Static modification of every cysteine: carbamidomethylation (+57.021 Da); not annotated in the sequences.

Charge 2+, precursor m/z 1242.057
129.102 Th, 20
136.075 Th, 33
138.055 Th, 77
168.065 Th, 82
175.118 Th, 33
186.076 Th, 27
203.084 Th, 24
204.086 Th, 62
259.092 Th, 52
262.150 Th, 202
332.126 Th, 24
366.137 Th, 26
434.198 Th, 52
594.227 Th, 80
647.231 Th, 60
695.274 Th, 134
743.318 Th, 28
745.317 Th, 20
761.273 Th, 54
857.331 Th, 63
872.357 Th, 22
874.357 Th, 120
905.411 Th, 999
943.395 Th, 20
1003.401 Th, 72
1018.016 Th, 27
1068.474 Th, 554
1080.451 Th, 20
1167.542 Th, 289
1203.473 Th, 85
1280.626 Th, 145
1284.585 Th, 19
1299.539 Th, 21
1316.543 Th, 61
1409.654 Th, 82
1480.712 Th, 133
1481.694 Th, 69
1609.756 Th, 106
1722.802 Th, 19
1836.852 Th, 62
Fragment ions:
ion	m/z
y1	175.12
y2	262.15
y4	434.20
y5	594.23
y6	695.27
y8	905.41
y9	1068.47
y10	1167.54
y11	1280.63
y13	1480.71
y14	1609.76
b2	203.08
b3	332.13
b6	647.23
b7	761.27
b8	874.36
b9	1003.40
b11	1203.47
b8-NH3	857.33
b12-NH3	1299.54
internal EE	259.09
Imm-Y	136.08
Sequences that fit:
* MAEEGENLEAEIVYPITCGDSR (prob. 99%)
Molecular formula: C103H163N27O40S2 | From protein: Glucocorticoid modulatory element-binding protein 2 (GMEB2, Q9UKD1) | Protein positions: 79-100 | Precursor neutral mass: 2482.099 Da | Stretches of unproven order: M1-A2, E4-E6, A10-E11, P15-I16, G19-D20

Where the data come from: Sample source (organism): Homo sapiens. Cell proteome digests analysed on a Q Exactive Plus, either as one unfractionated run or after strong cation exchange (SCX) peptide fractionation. Recorded for this sample: method: strong cation exchange fractionation; extract: strong cation exchange peptide fraction; fraction: SCX fraction 3. Cleavage enzyme: trypsin. For these spectra the fragmentation method was HCD.